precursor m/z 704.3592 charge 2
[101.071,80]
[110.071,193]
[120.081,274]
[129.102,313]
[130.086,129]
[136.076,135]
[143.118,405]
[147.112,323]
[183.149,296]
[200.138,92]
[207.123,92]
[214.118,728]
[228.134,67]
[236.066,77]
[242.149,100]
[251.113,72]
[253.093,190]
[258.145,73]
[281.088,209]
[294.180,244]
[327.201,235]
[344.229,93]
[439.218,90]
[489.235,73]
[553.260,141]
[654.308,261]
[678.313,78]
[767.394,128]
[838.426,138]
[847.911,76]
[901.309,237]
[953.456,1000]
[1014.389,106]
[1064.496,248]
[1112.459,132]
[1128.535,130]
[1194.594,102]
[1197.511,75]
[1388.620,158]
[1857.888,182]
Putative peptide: VNLQN[+0.9840]AITNYEK (99%)
Modified residues: deamidation on N5; Theoretical neutral mass: 1406.7042 Da; Error: -0.2 ppm; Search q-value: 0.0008; Measured neutral mass: 1406.704 Da
Interpreted peaks:
[101.071,80] immonium Q
[110.071,193] none
[120.081,274] none
[129.102,313] y1-H2O
[130.086,129] y1-NH3
[136.076,135] immonium Y
[143.118,405] none
[147.112,323] y1
[183.149,296] none
[200.138,92] internal NL-CO
[207.123,92] none
[214.118,728] b2
[228.134,67] internal NL
[236.066,77] none
[242.149,100] internal LQ
[251.113,72] none
[253.093,190] none
[258.145,73] y2-H2O
[281.088,209] none
[294.180,244] none
[327.201,235] b3
[344.229,93] none
[439.218,90] y3
[489.235,73] none
[553.260,141] y4
[654.308,261] y5
[678.313,78] none
[767.394,128] y6
[838.426,138] y7
[847.911,76] none
[901.309,237] none
[953.456,1000] y8
[1014.389,106] none
[1064.496,248] y9-NH3
[1112.459,132] none
[1128.535,130] none
[1194.594,102] y10
[1197.511,75] none
[1388.620,158] none
[1857.888,182] none

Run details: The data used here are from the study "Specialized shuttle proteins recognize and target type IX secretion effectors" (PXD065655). Material from Flavobacterium johnsoniae was analysed. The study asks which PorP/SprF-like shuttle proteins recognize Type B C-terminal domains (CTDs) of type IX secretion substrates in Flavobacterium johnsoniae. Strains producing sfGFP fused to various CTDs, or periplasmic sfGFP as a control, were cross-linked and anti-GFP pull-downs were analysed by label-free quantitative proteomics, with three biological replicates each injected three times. Experimental condition: strain: CJ1827 (streptomycin-resistant derivative of ATCC 17061); material: cell lysate; medium: Casitone Yeast Extract (CYE); extract: anti-GFP co-immunoprecipitation after DSSO cross-linking. The peptides come from proteins digested with trypsin. The spectra were recorded on Q Exactive Plus. Fragments with a clear isotope pattern were recalculated as singly charged ions.